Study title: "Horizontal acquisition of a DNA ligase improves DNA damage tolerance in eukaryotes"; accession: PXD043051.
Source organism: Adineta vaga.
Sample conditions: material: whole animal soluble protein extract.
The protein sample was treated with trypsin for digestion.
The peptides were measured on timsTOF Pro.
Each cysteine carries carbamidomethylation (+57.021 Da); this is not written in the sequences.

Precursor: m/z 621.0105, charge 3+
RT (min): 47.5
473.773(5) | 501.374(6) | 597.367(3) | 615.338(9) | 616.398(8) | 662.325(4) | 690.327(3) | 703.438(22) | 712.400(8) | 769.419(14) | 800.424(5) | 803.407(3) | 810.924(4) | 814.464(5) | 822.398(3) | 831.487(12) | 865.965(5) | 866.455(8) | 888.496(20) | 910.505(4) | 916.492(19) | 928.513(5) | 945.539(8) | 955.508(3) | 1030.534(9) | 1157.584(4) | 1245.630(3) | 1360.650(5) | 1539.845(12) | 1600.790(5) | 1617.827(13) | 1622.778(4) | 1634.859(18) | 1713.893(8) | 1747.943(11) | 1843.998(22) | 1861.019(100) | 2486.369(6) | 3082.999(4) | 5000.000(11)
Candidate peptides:
1) LIDRVDGFNQSDLLKK | 99%
Molecular formula: C82H137N23O26
Monoisotopic mass: 1860.0105 Da
Intensity explained: 72%
Bonds covered: 10 of 15
Neutral mass: 1860.010 Da
Interpreted peaks: 501.374 y_4, 597.367 b_5, 615.338 precursor-NH3^3, 616.398 y_5, 703.438 y_6, 712.400 b_6, 769.419 b_7, 814.464 y_7-NH3, 831.487 y_7, 865.965 y_15-NH3^2, 888.496 a_8, 916.492 b_8, 928.513 y_8-NH3, 945.539 y_8, 1030.534 b_9, 1245.630 b_11, 1360.650 b_12, 1617.827 y_14-NH3, 1634.859 y_14, 1747.943 y_15, 1861.019 precursor